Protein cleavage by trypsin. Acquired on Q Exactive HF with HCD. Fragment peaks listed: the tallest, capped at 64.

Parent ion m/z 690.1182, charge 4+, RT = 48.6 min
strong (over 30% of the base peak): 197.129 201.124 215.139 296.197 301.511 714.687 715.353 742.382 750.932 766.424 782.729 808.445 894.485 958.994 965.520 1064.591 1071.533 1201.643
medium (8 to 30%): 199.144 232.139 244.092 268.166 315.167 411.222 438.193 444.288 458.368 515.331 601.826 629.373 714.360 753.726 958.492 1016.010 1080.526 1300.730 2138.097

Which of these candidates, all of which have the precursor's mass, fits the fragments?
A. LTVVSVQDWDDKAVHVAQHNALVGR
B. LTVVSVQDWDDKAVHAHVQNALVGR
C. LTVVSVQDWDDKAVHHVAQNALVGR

A fits best.

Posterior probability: 0.99
Fragment assignments:
| m/z | ion |
|---|---|
| 296.20 | b3-H2O |
| 215.14 | b2 |
| 197.13 | b2-H2O |
| 965.52 | y9 |
| 1201.64 | y11 |
| 766.42 | y7 |
| 1071.53 | y19-NH3^2 |
| 958.99 | y17^2 iso1 |
| 201.12 | internal-TV |
| 1064.59 | y10 |
| 894.49 | y8 |
| 1016.01 | y18^2 |
| 199.14 | internal-VV |
| 629.37 | y6 |
| 315.17 | internal-SVQ |
| 244.09 | internal-QD |
| 1300.73 | y12 |
| 444.29 | y4 |
| 958.49 | y17^2 |
| 515.33 | y5 |
| 232.14 | y2 |